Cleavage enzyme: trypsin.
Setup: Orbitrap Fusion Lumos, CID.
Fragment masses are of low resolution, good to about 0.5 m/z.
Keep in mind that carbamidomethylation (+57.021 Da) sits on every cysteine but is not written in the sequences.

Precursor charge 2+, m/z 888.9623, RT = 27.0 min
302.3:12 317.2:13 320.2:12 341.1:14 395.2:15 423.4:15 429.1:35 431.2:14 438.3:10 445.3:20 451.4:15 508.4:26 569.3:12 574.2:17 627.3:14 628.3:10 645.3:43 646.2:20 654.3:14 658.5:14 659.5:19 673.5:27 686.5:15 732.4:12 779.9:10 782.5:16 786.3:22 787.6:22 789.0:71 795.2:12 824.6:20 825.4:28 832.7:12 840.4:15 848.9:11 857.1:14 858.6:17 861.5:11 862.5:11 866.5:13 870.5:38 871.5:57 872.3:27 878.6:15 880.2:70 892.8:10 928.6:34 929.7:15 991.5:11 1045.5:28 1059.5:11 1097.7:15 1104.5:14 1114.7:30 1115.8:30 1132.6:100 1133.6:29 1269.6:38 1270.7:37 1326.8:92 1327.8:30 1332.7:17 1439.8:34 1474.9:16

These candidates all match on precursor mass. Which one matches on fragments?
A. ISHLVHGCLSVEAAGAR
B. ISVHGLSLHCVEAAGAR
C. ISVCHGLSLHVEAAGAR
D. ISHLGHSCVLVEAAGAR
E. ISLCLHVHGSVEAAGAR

D, which is ISHLGHSCVLVEAAGAR.

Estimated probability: 99%
Peak assignments:
b3-H2O	320.2
a4	423.4
y5	445.3
b4	451.4
b5	508.4
y6	574.2
b6-H2O	627.3
b6	645.3
b6+i	646.2
y7	673.5
b7	732.4
y8	786.3
y15(2+)	789.0
y16(2+)	832.7
precursor-H2O(2+)	880.2
b9	991.5
y10	1045.5
b10	1104.5
y11-H2O	1114.7
y11	1132.6
y11+i	1133.6
y12	1269.6
y12+i	1270.7
y13	1326.8
y13+i	1327.8
b12	1332.7
y14	1439.8
b14	1474.9